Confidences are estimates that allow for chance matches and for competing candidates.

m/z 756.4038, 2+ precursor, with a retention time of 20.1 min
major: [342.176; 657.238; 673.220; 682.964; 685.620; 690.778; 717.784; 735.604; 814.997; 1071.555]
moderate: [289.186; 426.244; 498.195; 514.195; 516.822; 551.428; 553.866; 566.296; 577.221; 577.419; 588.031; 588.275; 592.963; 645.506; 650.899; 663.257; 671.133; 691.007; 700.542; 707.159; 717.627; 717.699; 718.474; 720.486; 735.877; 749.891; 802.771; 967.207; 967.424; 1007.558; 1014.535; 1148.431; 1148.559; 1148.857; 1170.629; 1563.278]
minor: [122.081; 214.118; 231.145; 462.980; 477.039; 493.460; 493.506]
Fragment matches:
| m/z | ion |
|---|---|
| 289.186 | y3 +AAK |
| 426.244 | y4 +H |
| 1014.535 | y10 |
| 1071.555 | y11 +G |
| 1170.629 | y12 +V |
| 214.118 | b2 +VN |
| 342.176 | b3 +Q |
| 1007.558 | y11-CH4SO |
Top candidate: VNQVGTVM(+15.99)GAIHAAK
Confidence: highly likely, 90%
Mods: oxidation on M8 | Theoretical neutral mass: 1510.7926 Da | Precursor mass error: +0.3 ppm | Intensity explained: 14% | Bonds covered: 6 of 14 | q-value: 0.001 | Protein's organism: Spironucleus salmonicida | Measured neutral mass: 1510.793 Da | Residues the ladder does not order: V1-N2, T6-I11, A13-K15

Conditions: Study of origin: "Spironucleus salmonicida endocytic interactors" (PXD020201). The sample originates from Spironucleus salmonicida. Native anti-HA co-immunoprecipitation from wild-type and HA-CHC transgenic S. salmonicida trophozoites without cross-linking; SDS-PAGE, Instant blue staining, in-gel trypsin digestion; label-free LC-MS/MS on Orbitrap Fusion Lumos; Scaffold spectral-count filtering. Cleaved with trypsin. The instrument used was Orbitrap Fusion Lumos.